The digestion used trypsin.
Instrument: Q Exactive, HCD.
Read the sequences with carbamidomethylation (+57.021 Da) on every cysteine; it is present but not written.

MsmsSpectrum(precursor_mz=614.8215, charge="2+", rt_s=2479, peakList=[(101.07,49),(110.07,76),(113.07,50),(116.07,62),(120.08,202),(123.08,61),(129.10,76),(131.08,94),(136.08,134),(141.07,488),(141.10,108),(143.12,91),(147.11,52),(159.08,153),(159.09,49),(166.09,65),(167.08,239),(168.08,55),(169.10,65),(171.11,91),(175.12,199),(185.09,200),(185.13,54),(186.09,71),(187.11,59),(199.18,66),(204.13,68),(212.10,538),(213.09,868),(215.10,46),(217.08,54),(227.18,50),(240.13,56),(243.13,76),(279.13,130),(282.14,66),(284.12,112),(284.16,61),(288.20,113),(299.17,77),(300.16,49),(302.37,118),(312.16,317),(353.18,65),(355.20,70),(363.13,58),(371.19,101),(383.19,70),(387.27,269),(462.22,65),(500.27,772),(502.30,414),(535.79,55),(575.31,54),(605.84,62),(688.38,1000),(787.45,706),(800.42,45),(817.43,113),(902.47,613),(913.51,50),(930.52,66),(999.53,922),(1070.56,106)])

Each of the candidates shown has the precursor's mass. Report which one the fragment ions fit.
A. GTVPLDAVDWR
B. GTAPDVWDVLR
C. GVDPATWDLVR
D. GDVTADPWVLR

Select B (GTAPDVWDVLR). b and y ions matched in the spectrum: 5 for A, 12 for B, 4 for C and 3 for D.

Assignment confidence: 0.99
Labelled peaks: 131.08 a(2), 141.07 b(2)-H2O, 141.10 int. AP-CO, 159.08 b(2), 159.09 W immonium, 169.10 int. AP, 175.12 y(1), 185.09 int. PD-CO, 187.11 int. DV-CO, 212.10 b(3)-H2O, 213.09 int. PD, 215.10 int. DV, 284.12 int. APD, 288.20 y(2), 312.16 int. PDV, 383.19 int. APDV, 387.27 y(3), 500.27 y(8)++, 502.30 y(4), 535.79 y(9)++, 688.38 y(5), 787.45 y(6), 902.47 y(7), 999.53 y(8), 1070.56 y(9)